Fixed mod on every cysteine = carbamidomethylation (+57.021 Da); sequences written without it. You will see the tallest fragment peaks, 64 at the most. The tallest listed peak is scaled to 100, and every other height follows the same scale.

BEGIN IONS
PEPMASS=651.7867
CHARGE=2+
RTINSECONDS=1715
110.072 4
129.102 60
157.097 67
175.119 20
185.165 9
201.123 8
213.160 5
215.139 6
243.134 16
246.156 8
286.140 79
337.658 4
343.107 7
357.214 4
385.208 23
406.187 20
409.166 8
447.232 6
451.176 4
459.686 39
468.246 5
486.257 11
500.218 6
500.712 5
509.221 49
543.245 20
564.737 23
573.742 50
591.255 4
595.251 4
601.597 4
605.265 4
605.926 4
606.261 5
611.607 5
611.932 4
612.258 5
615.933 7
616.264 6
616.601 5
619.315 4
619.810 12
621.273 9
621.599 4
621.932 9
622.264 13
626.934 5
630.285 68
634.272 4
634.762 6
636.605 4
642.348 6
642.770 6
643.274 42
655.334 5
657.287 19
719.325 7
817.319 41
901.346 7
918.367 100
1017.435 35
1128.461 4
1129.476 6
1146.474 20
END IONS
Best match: (carb)-IEVTCNHCAR
Certainty: confident
Chemical formula: C50H83N19O18S2; Precursor error: -1.3 ppm; Intensity explained: 74%; Bonds covered: 9 of 9; Neutral mass: 1301.559 Da
Ions assigned: 110.072 immonium H | 129.102 a1 | 157.097 b1 | 175.119 y1 | 201.123 VT internal | 246.156 y2 | 286.140 b2 | 357.214 a3 | 385.208 b3 | 406.187 y3 | 409.166 y6^2+ | 451.176 y7-17^2+ | 459.686 y7^2+ | 468.246 b4-18 | 486.257 b4 | 500.218 y8-18^2+ | 500.712 y8-17^2+ | 509.221 y8^2+ | 543.245 y4 | 564.737 b9^2+ | 573.742 y9^2+ | 643.274 prec-17^2+ | 657.287 y5 | 817.319 y6 | 901.346 y7-17 | 918.367 y7 | 1017.435 y8 | 1128.461 b9 | 1146.474 y9

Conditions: Organism of origin: Homo sapiens. Experimental condition: strain: U2OS; treatment: hydroxyurea; time: 24 h; extract: His10-SUMO-2 conjugate purification (denaturing). Protease for the digest: trypsin. Peptides were fragmented with HCD.